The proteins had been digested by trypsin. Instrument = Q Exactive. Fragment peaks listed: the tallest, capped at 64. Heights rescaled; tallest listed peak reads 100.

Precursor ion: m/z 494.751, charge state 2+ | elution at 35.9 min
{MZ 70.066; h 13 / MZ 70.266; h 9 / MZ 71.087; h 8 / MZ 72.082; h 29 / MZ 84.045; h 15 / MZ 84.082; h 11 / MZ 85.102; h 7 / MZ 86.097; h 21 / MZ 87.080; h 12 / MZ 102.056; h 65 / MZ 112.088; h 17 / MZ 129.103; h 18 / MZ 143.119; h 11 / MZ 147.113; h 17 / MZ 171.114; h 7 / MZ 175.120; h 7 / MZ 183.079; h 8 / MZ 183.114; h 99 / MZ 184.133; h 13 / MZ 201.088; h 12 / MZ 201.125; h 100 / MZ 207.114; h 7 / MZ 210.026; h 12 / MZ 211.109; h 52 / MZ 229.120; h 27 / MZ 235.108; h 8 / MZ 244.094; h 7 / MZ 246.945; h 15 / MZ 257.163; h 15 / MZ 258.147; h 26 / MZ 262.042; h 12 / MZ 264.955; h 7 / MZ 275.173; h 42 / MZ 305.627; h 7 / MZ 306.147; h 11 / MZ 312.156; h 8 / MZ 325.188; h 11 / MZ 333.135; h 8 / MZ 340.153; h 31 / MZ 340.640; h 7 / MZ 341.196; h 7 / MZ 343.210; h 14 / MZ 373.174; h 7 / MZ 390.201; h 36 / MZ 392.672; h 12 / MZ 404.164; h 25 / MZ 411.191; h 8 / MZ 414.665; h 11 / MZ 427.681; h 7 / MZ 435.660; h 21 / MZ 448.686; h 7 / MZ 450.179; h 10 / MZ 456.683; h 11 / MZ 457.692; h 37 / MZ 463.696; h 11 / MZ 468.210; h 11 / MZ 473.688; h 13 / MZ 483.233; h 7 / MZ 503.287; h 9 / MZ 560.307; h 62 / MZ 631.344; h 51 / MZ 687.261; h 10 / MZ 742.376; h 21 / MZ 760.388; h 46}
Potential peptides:
- EVEAGLDQK - 0.99
Matched intensity: 61%; Backbone bonds with an ion: 7 of 8; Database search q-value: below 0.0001; Residues whose order the peaks leave open: E1-V2
Matched peaks: 201.125 -> a2; 102.056 -> a1; 560.307 -> y5; 211.109 -> b2-H2O; 631.344 -> y6; 760.388 -> y7; 275.173 -> y2; 390.201 -> y3; 340.153 -> b3-H2O; 72.082 -> imm(V); 229.120 -> b2; 258.147 -> y2-NH3; 86.097 -> imm(L/I); 742.376 -> y7-H2O; 129.103 -> y1-H2O; 147.113 -> y1; 257.163 -> y2-H2O; 84.045 -> imm(E-H2O); 201.088 -> internal EA; 84.082 -> imm(K-NH3); 468.210 -> b5-H2O; 143.119 -> internal GL-CO; 503.287 -> y4; 411.191 -> b4-H2O; 183.079 -> internal EA-H2O; 171.114 -> internal GL; 244.094 -> internal DQ; 373.174 -> y3-NH3